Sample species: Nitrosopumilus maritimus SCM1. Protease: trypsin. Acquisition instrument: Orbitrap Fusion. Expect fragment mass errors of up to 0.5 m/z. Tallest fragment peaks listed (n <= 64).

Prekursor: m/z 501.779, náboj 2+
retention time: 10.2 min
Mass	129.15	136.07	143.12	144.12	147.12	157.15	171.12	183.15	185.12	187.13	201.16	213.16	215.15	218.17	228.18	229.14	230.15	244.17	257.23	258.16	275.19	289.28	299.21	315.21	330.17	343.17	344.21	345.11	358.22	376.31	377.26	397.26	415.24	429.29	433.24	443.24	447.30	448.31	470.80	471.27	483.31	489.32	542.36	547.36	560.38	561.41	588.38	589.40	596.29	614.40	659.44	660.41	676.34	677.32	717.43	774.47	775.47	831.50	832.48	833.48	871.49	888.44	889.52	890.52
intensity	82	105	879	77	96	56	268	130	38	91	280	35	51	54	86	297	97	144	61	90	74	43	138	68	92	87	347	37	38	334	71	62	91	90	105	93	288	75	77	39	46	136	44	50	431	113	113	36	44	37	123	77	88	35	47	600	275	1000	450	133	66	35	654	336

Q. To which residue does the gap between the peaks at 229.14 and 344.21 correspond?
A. The spacing of 115.07 matches aspartate (D), whose residue mass is 115.03.

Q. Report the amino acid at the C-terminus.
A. Lysine (K).

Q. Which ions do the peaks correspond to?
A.
- 147.12: y1 +K
- 275.19: y2 +Q
- 376.31: y3 +T
- 447.30: y4 +A
- 560.38: y5 +I
- 659.44: y6 +V
- 330.17: y6^2+
- 774.47: y7 +D
- 889.52: y8 +D
- 229.14: b2 +ID
- 344.21: b3 +D
- 443.24: b4 +V
- 129.15: y1-H2O
- 257.23: y2-H2O
- 258.16: y2-NH3
- 358.22: y3-H2O
- 429.29: y4-H2O
- 542.36: y5-H2O
- 871.49: y8-H2O
- 201.16: a2
- 415.24: a4
- 377.26: y3 M+1
- 448.31: y4 M+1
- 561.41: y5 M+1
- 775.47: y7 M+1
- 890.52: y8 M+1

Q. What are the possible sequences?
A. IDDVIATQK
P(correct): 99%

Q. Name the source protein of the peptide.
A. Thermosome (Nmar_1792, A9A3Y8), residues 522 to 530.

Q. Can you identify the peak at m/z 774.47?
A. The ion y7 gives the peak at m/z 774.47; it corresponds to the last 7 residues (DVIATQK), charge 1+.

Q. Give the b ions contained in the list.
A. b2, b3 and b4.

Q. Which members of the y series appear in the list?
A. y1, y2, y3, y4, y5, y6, y7 and y8.